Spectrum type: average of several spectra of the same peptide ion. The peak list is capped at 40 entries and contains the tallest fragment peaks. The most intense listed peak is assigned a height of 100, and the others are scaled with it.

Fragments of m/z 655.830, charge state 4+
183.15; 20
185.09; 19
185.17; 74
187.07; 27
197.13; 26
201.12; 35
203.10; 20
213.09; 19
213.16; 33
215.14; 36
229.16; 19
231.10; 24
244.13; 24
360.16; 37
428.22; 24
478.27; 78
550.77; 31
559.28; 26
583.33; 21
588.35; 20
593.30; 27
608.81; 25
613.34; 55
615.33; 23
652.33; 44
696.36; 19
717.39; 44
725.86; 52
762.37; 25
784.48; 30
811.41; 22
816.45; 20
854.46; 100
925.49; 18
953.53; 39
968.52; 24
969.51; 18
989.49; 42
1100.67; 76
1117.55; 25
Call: GLLTEAELDDIFSVQNLM(ox)HPAYK (90%)
Formula: C117H182N28O38S; Bond coverage: 8 of 22; Source protein: Aspartate ammonia-lyase (aspA, P0AC38); Organism: Escherichia coli; Order not shown by the fragments: G1-I11, N16-L17, P20-K23
Fragment matches:
183.15; 20 unknown
185.09; 19 unknown
185.17; 74 unknown
187.07; 27 unknown
197.13; 26 unknown
201.12; 35 unknown
203.10; 20 unknown
213.09; 19 unknown
213.16; 33 unknown
215.14; 36 unknown
229.16; 19 unknown
231.10; 24 unknown
244.13; 24 unknown
360.16; 37 unknown
428.22; 24 unknown
478.27; 78 y4
550.77; 31 y9-NH3++
559.28; 26 y9++
583.33; 21 unknown
588.35; 20 unknown
593.30; 27 unknown
608.81; 25 y10++
613.34; 55 unknown
615.33; 23 y5
652.33; 44 y11++
696.36; 19 b7-H2O
717.39; 44 unknown
725.86; 52 y12++
762.37; 25 y6
784.48; 30 unknown
811.41; 22 unknown
816.45; 20 unknown
854.46; 100 unknown
925.49; 18 y8-CH4SO
953.53; 39 unknown
968.52; 24 unknown
969.51; 18 unknown
989.49; 42 y8
1100.67; 76 unknown
1117.55; 25 y9

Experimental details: The material is from Escherichia coli. Frag. method: HCD.